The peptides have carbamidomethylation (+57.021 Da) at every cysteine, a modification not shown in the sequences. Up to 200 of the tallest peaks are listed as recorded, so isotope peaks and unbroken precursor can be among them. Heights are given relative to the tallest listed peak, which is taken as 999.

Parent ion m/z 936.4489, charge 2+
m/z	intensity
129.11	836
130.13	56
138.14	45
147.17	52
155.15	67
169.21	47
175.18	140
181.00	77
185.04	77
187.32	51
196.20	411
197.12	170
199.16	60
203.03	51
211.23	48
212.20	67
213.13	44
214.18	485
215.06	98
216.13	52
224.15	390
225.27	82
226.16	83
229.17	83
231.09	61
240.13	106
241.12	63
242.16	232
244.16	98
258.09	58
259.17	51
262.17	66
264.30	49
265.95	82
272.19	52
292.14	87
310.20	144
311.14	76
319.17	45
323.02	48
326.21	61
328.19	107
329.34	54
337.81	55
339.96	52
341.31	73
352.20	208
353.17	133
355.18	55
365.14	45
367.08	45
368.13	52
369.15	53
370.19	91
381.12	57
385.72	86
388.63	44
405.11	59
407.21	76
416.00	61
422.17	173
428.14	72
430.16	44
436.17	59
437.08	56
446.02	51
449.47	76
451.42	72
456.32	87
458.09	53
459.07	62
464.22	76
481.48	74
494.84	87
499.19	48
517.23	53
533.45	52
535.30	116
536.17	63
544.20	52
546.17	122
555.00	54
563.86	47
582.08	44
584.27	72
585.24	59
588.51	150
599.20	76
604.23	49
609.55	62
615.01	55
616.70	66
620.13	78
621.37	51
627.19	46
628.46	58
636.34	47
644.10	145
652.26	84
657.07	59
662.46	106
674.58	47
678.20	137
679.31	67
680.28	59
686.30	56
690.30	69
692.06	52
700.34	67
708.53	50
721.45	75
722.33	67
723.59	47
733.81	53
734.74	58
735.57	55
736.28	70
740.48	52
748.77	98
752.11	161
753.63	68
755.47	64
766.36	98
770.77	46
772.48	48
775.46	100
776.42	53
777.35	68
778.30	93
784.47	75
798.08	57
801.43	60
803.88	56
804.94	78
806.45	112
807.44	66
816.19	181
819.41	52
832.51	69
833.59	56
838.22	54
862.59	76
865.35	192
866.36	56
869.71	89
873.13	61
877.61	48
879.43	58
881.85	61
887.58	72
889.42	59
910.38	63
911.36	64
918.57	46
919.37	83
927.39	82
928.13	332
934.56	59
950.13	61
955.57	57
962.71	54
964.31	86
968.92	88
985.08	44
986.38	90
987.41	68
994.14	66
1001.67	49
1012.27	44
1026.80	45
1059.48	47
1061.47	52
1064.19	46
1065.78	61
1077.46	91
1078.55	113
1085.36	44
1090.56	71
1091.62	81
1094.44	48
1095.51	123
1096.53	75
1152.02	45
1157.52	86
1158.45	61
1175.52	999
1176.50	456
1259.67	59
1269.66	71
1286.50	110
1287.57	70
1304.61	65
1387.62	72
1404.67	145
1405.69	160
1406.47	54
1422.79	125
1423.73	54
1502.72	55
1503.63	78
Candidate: QLKPTEPNVSY(ph)ICSR
Probability correct: 0.98
Alternative assignments: n/a
Mods: phosphorylation on Y11; Molecular formula: C77H127N22O28PS; Precursor error: +9.8 ppm; Intensity explained: 29%; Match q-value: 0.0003; Precursor neutral mass: 1870.883 Da
Assignments: 175.18 [y1] | 214.18 [a2] | 224.15 [b2-H2O] | 242.16 [b2] | 244.16 [y2-H2O] | 262.17 [y2] | 352.20 [b3-H2O] | 370.19 [b3] | 422.17 [y3] | 517.23 [y4-H2O] | 535.30 [y4] | 588.51 [y9++] | 752.11 [y12++] | 778.30 [y5] | 816.19 [y13++] | 865.35 [y6] | 866.36 [y6 M+1] | 927.39 [p-H2O++] | 964.31 [y7] | 1061.47 [y8-NH3] | 1078.55 [y8] | 1157.52 [y9-H2O] | 1175.52 [y9] | 1176.50 [y9 M+1] | 1286.50 [y10-H2O] | 1304.61 [y10] | 1387.62 [y11-H2O] | 1405.69 [y11] | 1502.72 [y12]

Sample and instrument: The sample originates from Saccharomyces cerevisiae. The sample was digested using trypsin. Instrument used: Orbitrap Fusion Lumos. Expect fragment mass errors of up to 0.5 m/z.